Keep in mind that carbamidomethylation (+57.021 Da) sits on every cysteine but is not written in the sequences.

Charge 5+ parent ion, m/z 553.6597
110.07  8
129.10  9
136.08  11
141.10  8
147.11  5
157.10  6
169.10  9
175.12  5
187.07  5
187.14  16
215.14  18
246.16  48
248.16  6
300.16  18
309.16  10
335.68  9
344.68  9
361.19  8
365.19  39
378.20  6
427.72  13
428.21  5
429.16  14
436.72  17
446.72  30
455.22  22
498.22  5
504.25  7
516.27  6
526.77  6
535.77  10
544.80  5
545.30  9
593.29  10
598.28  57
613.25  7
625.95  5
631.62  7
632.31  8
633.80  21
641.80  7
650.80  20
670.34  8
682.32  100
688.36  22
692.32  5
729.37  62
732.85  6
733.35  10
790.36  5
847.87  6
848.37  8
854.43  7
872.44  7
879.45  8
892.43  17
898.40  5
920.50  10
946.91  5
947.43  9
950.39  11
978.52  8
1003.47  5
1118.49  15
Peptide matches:
1) HLQHTAPSPTDDTPAPEREHADDAR 0.99
Mods: none | Elemental formula: C114H174N38O43 | Mass error: +0.9 ppm | Intensity explained: 62% | Backbone bonds with an ion: 13 of 24 | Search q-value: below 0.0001 | Protein: Transmembrane protein (TGME49_241240, S8GFM4) | Residues: 266-290 | Protein's organism: Toxoplasma gondii | Order not fixed by the main ion series: H1-H4, P7-S8, P9-T10, P16-D22
Identified fragments: 110.07 is imm. H; 141.10 is internal AP-CO; 169.10 is internal AP; 175.12 is y1; 187.07 is internal AD; 246.16 is y2; 300.16 is b5-H2O^2; 309.16 is b5^2; 335.68 is b6-H2O^2; 344.68 is b6^2; 361.19 is y3; 427.72 is b8-H2O^2; 428.21 is b8-NH3^2; 429.16 is internal PTDD; 436.72 is b8^2; 455.22 is y12^3; 498.22 is internal PSPTD; 516.27 is b4; 526.77 is b10-H2O^2; 535.77 is b10^2; 593.29 is b11^2; 598.28 is y10^2; 613.25 is internal PSPTDD; 631.62 is y17^3; 633.80 is y11^2; 641.80 is b12-H2O^2; 650.80 is b12^2; 670.34 is b6-H2O; 682.32 is y12^2; 688.36 is b6; 692.32 is b13-H2O^2; 732.85 is y13^2; 733.35 is y13^2 M+1; 790.36 is y14^2; 847.87 is y15^2; 848.37 is y15^2 M+1; 854.43 is b8-H2O; 872.44 is b8

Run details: Organism(s): Toxoplasma gondii ME49. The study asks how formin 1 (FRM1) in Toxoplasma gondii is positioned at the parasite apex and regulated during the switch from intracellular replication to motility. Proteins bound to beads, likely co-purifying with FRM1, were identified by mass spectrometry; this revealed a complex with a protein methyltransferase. Sample details: strain: ME49; extract: in-gel tryptic digest. Enzymatic digestion was performed using trypsin. Measured on Orbitrap Eclipse.